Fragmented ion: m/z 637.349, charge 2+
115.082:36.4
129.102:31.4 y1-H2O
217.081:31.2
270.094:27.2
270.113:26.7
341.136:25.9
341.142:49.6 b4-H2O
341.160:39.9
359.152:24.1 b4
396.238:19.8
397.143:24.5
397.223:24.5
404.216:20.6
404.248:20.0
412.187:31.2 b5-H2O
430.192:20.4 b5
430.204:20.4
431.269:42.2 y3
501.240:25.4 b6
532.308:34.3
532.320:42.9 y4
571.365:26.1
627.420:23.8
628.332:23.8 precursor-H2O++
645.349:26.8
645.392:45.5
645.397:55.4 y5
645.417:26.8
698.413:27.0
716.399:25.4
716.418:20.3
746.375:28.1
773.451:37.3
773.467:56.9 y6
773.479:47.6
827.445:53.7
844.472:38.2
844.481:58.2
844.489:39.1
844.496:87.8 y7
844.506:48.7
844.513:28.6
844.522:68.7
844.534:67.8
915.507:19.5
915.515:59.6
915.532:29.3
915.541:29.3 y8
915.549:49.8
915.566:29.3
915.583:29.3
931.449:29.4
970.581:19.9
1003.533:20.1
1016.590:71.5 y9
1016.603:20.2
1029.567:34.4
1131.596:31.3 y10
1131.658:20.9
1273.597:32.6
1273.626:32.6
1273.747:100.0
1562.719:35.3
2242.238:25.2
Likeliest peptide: AADTAAQITQRK
Conf.: confident, 99%
Close rivals: n/a
Mods: none; Monoisotopic mass: 1272.6786 Da; Matched intensity: 27%; Backbone bonds with an ion: 8 of 11; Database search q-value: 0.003; Neutral mass: 1272.683 Da; Order not shown by the fragments: Q10-K12

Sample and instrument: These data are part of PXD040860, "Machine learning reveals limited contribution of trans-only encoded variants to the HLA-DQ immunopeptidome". The origin of the sample is Homo sapiens. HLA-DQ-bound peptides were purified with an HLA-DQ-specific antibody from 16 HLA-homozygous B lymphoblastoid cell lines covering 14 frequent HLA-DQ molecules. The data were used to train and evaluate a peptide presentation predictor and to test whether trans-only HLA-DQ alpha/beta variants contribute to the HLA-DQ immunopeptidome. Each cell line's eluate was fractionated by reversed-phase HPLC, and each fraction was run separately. Sample conditions: run type: fraction series; strain: IHW09052; material: HLA-homozygous B lymphoblastoid cells; medium: RPMI with 15% fetal bovine serum and sodium pyruvate; extract: HLA-DQ-bound peptides (SPVL3 antibody affinity eluate); fraction: RP-HPLC fraction 20. Digestion enzyme: none used. Analysis was carried out on TripleTOF 5600.